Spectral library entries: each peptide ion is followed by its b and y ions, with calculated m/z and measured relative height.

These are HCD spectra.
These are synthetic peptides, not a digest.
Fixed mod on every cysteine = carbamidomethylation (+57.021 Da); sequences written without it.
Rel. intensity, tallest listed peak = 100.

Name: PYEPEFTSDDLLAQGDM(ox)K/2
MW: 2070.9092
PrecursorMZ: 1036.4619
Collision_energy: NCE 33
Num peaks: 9
147.11 23 y1
261.12 100 b2
294.15 23 y2
390.17 71 b3
466.20 25 y4
594.26 12 y5
665.29 24 y6
778.38 11 y7
1682.76 16 y15

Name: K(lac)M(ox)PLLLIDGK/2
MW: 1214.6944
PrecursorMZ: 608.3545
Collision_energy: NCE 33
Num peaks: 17
147.11 4 y1
204.13 19 y2
319.16 17 y3
348.16 19 b2
432.25 15 y4
434.78 5 y8++
445.21 1 b3
508.30 1 y9++
545.33 14 y5
558.30 3 b4
658.41 13 y6
671.38 4 b5
771.50 4 y7
784.46 2 b6
868.55 100 y8
897.55 1 b7
1015.59 3 y9

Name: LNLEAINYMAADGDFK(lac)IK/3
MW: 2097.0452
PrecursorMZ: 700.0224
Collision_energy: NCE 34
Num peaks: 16
147.11 30 y1
228.13 76 b2
260.20 31 y2
341.22 12 b3
460.31 37 y3
470.26 19 b4
541.30 34 b5
607.38 47 y4
722.41 13 y5
768.43 28 b7
779.43 55 y6
894.46 77 y7
931.49 45 b8
965.49 68 y8
1036.53 100 y9
1167.57 23 y10

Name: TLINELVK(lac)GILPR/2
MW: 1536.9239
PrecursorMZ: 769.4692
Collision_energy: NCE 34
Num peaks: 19
175.12 16 y1
215.14 73 b2
272.17 51 y2
328.22 8 b3
385.26 35 y3
442.27 6 b4
484.32 2 y8++
498.34 7 y4
555.36 71 y5
571.31 12 b5
684.39 2 b6
755.48 81 y6
783.46 2 b7
854.55 75 y7
967.63 60 y8
1040.60 2 b9
1096.67 38 y9
1210.72 100 y10
1323.80 36 y11

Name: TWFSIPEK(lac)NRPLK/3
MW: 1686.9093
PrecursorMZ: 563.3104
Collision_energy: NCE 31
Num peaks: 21
147.11 20 y1
260.20 2 y2
288.13 50 b2
357.25 4 y3
414.26 1 y6++
435.20 3 b3
513.35 1 y4
522.23 1 b4
527.31 100 y8++
583.85 14 y9++
627.36 13 y10++
700.90 49 y11++
714.87 1 b11++
732.37 2 b6
793.94 1 y12++
827.51 10 y6
956.55 3 y7
1053.61 57 y8
1061.53 1 b8
1166.69 2 y9
1253.72 1 y10

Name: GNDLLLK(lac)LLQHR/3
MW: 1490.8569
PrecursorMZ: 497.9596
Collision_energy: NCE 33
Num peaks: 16
172.07 33 b2
175.12 32 y1
287.10 26 b3
312.18 28 y2
333.71 4 y5++
433.76 35 y6++
440.24 41 y3
490.31 44 y7++
546.85 37 y8++
553.32 58 y4
603.39 10 y9++
660.90 6 y10++
666.40 100 y5
866.52 74 y6
979.60 22 y7
1092.69 9 y8

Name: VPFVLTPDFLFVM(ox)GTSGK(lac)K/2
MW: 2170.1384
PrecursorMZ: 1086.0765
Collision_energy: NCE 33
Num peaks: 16
147.11 7 y1
197.13 22 b2
344.20 100 b3
347.23 4 y2
404.25 7 y3
443.27 28 b4
491.28 5 y4
556.35 12 b5
649.35 10 y6
796.39 12 y7
895.46 5 y8
1042.52 7 y9
1302.68 5 y11
1514.76 30 y13
1615.80 9 y14
1728.89 5 y15

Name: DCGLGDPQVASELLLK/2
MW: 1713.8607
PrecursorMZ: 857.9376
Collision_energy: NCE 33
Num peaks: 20
147.11 13 y1
260.20 10 y2
276.06 24 b2
333.09 87 b3
373.28 9 y3
446.17 11 b4
486.36 11 y4
503.19 7 b5
549.33 13 y10++
618.22 6 b6
702.44 19 y6
773.48 25 y7
843.33 3 b8
872.55 19 y8
1000.60 3 y9
1097.66 100 y10
1212.68 9 y11
1269.70 42 y12
1382.79 5 y13
1439.81 10 y14

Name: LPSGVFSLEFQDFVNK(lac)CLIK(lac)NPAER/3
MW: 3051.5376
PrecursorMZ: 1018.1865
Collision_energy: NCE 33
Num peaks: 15
175.12 66 y1
211.14 17 b2
298.18 19 b3
472.25 89 y4
586.29 100 y5
601.33 20 b6
688.37 48 b7
786.41 98 y6
801.45 35 b8
899.49 63 y7
930.49 48 b9
940.98 26 b16++
1012.58 56 y8
1300.15 26 y20++
1320.65 34 b12

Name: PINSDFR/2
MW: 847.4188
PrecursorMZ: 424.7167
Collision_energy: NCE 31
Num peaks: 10
175.12 46 y1
211.14 29 b2
322.19 92 y2
325.19 10 b3
412.22 3 b4
437.21 6 y3
524.25 14 y4
527.25 14 b5
638.29 100 y5
751.37 36 y6

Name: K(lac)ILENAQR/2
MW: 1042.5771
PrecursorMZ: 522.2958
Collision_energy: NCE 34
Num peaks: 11
175.12 13 y1
303.18 3 y2
314.21 11 b2
374.21 3 y3
427.29 4 b3
435.24 1 b7++
488.26 13 y4
556.33 1 b4
617.30 21 y5
730.38 100 y6
843.47 20 y7

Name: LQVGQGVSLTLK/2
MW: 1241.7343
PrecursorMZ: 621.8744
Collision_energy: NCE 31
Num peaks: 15
147.11 21 y1
242.15 100 b2
260.20 5 y2
341.22 14 b3
361.24 19 y3
398.24 4 b4
561.36 17 y5
565.33 1 y11++
660.43 5 y6
717.45 27 y7
845.51 4 y8
882.50 1 b9
902.53 50 y9
1001.60 64 y10
1129.66 1 y11